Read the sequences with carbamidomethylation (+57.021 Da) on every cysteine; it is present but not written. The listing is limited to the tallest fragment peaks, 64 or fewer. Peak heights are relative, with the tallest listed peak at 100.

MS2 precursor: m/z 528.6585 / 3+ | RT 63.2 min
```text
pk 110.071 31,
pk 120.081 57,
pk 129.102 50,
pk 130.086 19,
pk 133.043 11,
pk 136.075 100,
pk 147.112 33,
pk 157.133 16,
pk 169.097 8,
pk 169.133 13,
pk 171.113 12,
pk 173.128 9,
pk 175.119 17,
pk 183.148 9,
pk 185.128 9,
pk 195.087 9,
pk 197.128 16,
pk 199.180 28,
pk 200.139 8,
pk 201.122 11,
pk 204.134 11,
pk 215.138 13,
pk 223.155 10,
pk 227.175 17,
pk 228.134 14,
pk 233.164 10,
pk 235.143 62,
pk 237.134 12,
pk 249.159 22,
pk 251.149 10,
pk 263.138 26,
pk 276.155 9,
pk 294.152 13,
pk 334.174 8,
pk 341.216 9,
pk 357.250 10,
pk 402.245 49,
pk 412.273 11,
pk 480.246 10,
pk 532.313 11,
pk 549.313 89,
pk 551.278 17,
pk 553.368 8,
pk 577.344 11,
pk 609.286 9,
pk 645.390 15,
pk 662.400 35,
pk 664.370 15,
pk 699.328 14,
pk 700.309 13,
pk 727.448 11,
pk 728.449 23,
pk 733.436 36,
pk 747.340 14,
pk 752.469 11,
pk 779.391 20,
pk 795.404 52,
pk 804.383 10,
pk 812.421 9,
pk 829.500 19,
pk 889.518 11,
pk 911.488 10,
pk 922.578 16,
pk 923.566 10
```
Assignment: KKEPVIGVAIFGLGR
Match probability: 0.99
Alternatives: -
Modified residues: none | Molecular formula: C74H126N20O18 | Error: -1.4 ppm | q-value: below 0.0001 | Protein: Inositol 2-dehydrogenase (100120331, A0A7M7HEE9) | Neutral mass: 1582.954 Da | Order not fixed by the main ion series: E3-I6, G12-G14
Ion assignments: y5 at 549.31, Imm-F at 120.08, b2^2 at 129.10, y4 at 402.25, y7 at 733.44, y6 at 662.40, y14^2 at 728.45, y1 at 175.12, b9 at 922.58, int(GVA) at 228.13, y9 at 889.52, b7 at 752.47, int(IGVA) at 341.22

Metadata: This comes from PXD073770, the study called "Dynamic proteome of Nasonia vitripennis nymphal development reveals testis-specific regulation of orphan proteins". The sample was sourced from Nasonia vitripennis. The proteins were cleaved with trypsin. Source instrument: Q Exactive HF.